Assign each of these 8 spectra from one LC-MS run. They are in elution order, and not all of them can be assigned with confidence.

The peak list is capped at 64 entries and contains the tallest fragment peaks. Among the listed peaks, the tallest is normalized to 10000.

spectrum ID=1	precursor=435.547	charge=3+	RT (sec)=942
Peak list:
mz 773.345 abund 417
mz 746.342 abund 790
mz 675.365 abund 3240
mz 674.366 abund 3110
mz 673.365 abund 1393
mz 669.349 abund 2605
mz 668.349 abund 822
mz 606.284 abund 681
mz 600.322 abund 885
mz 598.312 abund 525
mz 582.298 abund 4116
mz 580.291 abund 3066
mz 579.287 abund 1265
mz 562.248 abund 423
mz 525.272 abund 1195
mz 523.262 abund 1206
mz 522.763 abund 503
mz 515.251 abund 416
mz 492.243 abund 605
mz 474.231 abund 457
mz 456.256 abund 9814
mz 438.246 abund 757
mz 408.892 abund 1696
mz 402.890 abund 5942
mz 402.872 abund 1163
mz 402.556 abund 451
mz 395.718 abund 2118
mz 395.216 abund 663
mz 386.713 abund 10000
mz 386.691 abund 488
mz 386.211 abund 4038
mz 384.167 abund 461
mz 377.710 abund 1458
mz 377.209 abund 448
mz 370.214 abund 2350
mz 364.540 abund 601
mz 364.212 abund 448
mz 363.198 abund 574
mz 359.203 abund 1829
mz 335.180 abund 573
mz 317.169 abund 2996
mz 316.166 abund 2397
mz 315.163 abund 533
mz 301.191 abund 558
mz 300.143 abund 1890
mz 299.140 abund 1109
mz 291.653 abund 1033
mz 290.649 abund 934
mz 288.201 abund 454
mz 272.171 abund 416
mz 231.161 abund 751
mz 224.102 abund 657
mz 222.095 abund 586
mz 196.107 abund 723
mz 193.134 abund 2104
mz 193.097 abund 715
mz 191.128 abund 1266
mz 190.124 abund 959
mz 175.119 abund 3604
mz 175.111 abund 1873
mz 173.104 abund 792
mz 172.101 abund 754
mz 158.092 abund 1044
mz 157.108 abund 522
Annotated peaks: y1-H2O = 157.108, y1-NH3 = 158.092, y1 = 175.119, b1++ = 231.161, b3-H3PO4++ = 301.191, y3 = 363.198, precursor-H3PO4+++ = 402.890, y4-H2O = 474.231, y4 = 492.243, y5 = 606.284, y7-H3PO4 = 746.342
Assignment: [TMTpro]-RAS[Phospho]NESTR
Chance of being right: 80%
Alternative assignments: none in contention

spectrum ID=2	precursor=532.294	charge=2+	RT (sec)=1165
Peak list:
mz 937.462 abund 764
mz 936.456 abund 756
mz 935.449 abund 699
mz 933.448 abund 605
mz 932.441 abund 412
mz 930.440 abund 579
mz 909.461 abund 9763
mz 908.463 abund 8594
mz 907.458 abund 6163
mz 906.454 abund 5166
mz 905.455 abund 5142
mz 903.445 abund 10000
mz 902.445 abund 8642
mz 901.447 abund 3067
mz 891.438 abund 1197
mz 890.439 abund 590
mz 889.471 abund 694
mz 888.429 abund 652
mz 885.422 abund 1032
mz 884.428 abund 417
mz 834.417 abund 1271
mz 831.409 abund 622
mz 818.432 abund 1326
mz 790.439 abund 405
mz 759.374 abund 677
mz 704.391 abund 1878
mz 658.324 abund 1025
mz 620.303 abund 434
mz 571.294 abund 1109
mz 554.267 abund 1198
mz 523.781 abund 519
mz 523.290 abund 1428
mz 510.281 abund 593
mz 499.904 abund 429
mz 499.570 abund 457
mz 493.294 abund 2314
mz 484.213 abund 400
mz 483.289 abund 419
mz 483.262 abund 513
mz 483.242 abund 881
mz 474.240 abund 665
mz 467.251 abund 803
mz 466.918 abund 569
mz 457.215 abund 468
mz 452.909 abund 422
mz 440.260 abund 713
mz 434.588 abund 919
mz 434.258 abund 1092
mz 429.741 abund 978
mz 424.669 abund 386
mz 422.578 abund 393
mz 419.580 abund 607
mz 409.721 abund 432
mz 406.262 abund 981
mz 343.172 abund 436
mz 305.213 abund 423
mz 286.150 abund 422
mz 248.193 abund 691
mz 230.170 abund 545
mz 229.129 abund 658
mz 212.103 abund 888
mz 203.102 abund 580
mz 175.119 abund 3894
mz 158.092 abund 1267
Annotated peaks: y1-NH3 = 158.092, y1 = 175.119, y2-NH3 = 229.129, y5++ = 286.150, intact tag = 305.213, y3-NH3 = 343.172, b1 = 406.262, y4-NH3 = 457.215, y4 = 474.240, b2 = 493.294, precursor-H2O++ = 523.290, precursor-NH3++ = 523.781, y5-NH3 = 554.267, y5 = 571.294, y6 = 658.324, b4 = 704.391, a5 = 790.439, b5 = 818.432, b6 = 889.471
Assignment: [TMTpro]-TSPNNAR
Chance of being right: 95%
Alternative assignments: none in contention
Intensity explained: 21%
Protein's organism: Homo sapiens

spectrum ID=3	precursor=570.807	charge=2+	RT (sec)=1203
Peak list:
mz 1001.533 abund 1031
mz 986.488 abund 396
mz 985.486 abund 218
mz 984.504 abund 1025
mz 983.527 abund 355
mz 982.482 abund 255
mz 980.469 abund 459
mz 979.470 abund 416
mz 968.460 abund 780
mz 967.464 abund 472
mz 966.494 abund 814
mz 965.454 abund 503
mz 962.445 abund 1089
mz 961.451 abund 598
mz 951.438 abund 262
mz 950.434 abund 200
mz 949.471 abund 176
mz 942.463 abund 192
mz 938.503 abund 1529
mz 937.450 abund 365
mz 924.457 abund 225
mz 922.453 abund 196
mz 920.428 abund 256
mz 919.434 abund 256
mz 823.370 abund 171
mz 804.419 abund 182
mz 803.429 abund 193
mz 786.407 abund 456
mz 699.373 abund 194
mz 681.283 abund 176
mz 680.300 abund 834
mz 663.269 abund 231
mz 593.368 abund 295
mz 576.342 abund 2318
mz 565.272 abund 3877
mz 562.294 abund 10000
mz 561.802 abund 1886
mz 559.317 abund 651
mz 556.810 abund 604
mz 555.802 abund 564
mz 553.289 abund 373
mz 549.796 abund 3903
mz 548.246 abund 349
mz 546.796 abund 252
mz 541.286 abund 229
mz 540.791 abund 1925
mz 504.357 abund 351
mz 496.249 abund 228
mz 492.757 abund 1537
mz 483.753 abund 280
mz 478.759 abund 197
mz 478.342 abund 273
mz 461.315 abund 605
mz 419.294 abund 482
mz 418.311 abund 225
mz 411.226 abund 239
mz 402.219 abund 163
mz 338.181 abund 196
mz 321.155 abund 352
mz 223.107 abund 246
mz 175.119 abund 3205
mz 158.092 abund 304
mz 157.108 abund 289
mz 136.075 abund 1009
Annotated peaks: -
Assignment: no confident match

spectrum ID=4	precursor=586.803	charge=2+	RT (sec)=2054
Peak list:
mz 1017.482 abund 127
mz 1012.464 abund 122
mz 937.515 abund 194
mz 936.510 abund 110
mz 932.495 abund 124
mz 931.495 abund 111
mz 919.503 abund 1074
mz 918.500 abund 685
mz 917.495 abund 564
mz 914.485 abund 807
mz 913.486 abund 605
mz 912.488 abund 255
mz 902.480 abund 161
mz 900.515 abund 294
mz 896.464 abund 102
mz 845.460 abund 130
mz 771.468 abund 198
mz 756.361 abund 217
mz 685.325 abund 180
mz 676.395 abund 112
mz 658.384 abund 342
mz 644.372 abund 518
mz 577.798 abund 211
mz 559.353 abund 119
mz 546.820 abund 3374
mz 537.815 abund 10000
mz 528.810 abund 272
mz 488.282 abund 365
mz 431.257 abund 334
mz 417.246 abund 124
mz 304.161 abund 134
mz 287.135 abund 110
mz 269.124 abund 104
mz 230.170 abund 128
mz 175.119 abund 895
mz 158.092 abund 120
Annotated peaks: y1-NH3 = 158.092, y1 = 175.119, y2-NH3 = 287.135, y2 = 304.161, y3 = 417.246, precursor-H3PO4++ = 537.815, precursor-H2O++ = 577.798, b4-H3PO4 = 658.384, b4 = 756.361, b5-H3PO4 = 771.468, b6-H3PO4 = 900.515
Assignment: [TMTpro]-GNLS[Phospho]LER
Chance of being right: 55%
Alternative assignments: none in contention

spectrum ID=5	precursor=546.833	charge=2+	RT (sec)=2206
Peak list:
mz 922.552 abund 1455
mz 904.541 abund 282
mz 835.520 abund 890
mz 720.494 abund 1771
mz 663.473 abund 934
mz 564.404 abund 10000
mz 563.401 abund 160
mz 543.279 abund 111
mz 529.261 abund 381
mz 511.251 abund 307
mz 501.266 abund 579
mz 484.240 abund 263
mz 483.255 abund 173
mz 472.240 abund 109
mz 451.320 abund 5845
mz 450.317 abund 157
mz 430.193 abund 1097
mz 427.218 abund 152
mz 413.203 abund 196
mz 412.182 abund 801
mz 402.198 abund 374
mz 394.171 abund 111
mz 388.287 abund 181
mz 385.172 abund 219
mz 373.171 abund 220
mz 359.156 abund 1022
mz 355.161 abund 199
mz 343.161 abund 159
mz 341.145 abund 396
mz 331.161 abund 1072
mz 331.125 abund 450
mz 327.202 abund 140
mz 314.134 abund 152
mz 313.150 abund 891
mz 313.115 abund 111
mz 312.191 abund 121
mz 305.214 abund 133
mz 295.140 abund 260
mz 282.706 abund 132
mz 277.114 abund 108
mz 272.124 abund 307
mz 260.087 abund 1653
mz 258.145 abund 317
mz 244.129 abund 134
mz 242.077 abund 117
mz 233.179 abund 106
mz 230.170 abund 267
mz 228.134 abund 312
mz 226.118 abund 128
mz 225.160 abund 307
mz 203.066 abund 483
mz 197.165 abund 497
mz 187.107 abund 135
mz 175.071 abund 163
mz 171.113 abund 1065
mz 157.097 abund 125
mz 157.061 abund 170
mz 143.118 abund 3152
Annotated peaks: -
Assignment: unidentified

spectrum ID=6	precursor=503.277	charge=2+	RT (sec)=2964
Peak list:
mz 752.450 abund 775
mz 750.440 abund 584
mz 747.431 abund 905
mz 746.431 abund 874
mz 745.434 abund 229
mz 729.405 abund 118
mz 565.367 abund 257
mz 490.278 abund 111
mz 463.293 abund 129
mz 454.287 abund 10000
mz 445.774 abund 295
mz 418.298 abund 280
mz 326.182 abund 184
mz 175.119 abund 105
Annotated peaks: -
Assignment: unassigned

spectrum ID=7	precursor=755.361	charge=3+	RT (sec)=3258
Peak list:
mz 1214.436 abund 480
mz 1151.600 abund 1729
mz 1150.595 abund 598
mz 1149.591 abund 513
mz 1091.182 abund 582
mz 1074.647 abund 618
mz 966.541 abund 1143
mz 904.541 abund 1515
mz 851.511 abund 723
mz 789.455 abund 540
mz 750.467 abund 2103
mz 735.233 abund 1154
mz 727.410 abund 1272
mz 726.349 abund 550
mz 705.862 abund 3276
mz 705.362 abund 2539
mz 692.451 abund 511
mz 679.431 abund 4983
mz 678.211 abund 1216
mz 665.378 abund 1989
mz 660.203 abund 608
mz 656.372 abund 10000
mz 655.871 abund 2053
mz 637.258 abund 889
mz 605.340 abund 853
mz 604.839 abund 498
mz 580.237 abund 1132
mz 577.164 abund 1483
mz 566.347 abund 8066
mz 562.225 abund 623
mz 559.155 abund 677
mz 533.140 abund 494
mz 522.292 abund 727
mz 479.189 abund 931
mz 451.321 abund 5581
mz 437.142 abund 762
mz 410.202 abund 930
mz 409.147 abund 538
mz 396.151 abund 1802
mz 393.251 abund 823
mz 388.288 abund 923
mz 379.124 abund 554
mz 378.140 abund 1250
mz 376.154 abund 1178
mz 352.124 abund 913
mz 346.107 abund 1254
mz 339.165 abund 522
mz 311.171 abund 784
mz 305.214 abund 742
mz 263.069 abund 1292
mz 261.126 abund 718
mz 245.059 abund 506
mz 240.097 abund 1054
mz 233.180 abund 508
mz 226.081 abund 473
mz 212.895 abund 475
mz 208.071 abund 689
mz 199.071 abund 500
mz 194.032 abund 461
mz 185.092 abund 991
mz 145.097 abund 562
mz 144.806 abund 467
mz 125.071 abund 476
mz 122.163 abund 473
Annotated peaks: -
Assignment: unassigned

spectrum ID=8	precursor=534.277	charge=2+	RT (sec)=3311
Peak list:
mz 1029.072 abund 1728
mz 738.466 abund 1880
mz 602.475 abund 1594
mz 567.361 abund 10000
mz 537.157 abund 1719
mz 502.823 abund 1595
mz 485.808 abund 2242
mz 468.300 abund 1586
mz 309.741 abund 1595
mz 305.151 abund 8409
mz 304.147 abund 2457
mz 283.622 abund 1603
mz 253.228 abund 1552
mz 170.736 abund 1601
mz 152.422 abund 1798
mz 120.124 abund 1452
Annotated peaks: -
Assignment: unknown

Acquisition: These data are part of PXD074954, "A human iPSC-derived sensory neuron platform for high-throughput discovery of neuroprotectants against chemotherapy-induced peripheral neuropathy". Taxon: Homo sapiens. enzyme=trypsin. The fragmentation method was HCD, and the measurements were made on Orbitrap Ascend.